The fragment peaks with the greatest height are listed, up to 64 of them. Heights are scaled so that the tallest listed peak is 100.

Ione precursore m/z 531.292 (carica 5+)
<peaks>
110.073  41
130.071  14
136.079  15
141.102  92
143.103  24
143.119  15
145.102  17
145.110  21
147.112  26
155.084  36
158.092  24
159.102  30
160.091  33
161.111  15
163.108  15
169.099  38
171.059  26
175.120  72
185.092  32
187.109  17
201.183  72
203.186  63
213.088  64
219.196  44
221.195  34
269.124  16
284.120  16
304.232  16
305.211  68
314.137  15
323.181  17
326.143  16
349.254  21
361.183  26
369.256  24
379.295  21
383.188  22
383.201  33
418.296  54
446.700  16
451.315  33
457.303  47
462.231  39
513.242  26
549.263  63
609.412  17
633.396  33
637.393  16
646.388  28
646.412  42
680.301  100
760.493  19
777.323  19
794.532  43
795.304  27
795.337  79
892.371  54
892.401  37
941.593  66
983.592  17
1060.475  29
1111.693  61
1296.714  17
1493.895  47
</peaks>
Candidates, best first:
* [iTRAQ8plex]-K[iTRAQ8plex]GFIGPGIDVPAPDMSTGER: very high
Modifications: an iTRAQ 8-plex tag on the N-terminus and an iTRAQ 8-plex tag on K1
Elemental formula: C103[13C]14H190N30[15N]2O35S
Matched intensity: 39%
Peaks accounted for:
- y6, 680.301
- y7, 795.337
- y1, 175.120
- intact tag, 305.211
- b3, 941.593
- y5, 549.263
- b5, 1111.693
- y8, 892.371
- b9, 1493.895
- b2, 794.532
- y4, 462.231
- b7++, 633.396
- y10, 1060.475
- y3, 361.183
- y1-NH3, 158.092
- b1++, 369.256
- y7-H2O, 777.323
- y8++, 446.700

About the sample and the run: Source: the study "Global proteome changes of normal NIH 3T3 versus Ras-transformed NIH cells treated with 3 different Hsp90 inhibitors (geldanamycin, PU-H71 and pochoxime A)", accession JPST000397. Sampled organism(s): Mus musculus. The sample: material: cultured fibroblast cells; time: 24 h treatment; medium: DMEM with 10% fetal bovine serum; mixed in run: normal NIH-3T3 and Ras-transformed NIH-3T3 cells treated with vehicle (DMSO), geldanamycin, PU-H71 or pochoxime A. The peptides come from proteins digested with trypsin. Which instrument? TripleTOF 5600.